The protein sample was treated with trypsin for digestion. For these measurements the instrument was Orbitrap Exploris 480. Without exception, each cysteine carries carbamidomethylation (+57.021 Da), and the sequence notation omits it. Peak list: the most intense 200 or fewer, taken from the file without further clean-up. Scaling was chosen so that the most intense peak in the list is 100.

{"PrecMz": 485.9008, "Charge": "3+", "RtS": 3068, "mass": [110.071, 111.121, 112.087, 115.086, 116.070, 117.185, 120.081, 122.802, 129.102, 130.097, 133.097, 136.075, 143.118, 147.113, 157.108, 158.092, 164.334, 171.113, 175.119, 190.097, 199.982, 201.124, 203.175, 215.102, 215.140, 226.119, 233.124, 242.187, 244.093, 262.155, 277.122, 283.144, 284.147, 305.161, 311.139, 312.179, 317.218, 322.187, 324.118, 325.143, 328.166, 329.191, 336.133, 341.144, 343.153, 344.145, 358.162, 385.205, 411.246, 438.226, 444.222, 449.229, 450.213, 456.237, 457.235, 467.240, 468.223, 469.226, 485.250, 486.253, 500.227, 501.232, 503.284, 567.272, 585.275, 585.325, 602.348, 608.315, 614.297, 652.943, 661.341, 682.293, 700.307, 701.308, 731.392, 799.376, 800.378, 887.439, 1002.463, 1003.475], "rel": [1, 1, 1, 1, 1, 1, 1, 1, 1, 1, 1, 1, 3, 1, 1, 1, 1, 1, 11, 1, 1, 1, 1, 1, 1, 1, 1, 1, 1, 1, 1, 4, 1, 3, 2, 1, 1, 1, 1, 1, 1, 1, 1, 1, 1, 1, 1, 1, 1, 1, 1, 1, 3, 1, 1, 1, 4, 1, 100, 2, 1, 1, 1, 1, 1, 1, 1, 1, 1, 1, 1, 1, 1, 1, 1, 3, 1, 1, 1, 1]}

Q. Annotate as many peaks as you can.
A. 110.071 immonium H, 112.087 immonium R-NH3, 136.075 immonium Y, 157.108 y1-H2O, 158.092 y1-NH3, 175.119 y1, 201.124 a2, 312.179 y2, 341.144 PQD internal, 411.246 y3, 444.222 y7^2, 614.297 y10^2, 661.341 y5, 887.439 y7, 1002.463 y8, 1003.475 y8+i

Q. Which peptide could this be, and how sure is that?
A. DIPQDPESYVHR
P(correct): 0.99
Lower-ranked matches: none

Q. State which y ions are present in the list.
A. y1, y2, y3, y5, y7, y8 and y10.

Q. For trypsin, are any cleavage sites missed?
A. None present.

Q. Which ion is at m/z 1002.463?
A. Peak m/z 1002.463 -> y8: the last 8 residues (DPESYVHR), charge 1+.